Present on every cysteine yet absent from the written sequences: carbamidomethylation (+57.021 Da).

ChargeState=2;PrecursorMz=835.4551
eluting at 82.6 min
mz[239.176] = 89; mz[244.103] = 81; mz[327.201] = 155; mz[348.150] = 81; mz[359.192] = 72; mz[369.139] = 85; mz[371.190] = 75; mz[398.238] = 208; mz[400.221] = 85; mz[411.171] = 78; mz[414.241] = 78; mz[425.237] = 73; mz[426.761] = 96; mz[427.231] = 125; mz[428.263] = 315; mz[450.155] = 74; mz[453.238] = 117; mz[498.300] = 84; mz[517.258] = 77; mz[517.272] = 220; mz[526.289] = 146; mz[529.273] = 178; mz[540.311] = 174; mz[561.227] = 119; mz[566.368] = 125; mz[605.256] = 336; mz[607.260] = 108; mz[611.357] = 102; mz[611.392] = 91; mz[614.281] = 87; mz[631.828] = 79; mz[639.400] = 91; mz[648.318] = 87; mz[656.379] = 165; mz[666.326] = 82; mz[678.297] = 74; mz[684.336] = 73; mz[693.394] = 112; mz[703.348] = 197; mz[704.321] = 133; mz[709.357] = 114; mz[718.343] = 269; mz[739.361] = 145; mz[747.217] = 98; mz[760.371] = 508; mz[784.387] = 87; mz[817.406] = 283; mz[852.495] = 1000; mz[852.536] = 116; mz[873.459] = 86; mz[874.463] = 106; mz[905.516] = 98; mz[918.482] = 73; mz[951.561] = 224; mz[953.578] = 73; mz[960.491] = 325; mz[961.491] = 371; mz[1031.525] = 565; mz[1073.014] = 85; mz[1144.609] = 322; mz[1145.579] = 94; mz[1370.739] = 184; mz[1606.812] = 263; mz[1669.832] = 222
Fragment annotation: 327.20 is b3 | 398.24 is b4 | 400.22 is internal-QLAS | 427.23 is internal-LNAQ | 517.27 is y4 | 693.39 is b7-NH3 | 703.35 is y5 | 760.37 is y6 | 873.46 is y7 | 960.49 is y8 | 961.49 is y8 M+1 | 1031.53 is y9 | 1144.61 is y10
Interpretation: VLNAQLASLGWVENR (high)
Mods: none; Explained intensity: 31%; Cleavages seen: 9 of 14; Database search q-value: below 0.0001; From protein: Nucleoporin nsp1 (nsp1, Q10168); Observed mass: 1668.896 Da; Order taken from the database: V1-N3, V12-R15
Likely co-fragmented peptide: AFEQEIVPVEVPVGR (2+, m/z 834.95): 428.26 is y4 | 605.26 is b5 | 718.34 is b6 | 817.41 is b7 | 852.50 is y8 | 951.56 is y9

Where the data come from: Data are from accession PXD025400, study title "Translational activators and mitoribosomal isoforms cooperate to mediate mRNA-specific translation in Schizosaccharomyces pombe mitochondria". The origin of the sample is Schizosaccharomyces pombe 927. The peptides result from digestion with trypsin. Which instrument? timsTOF Pro.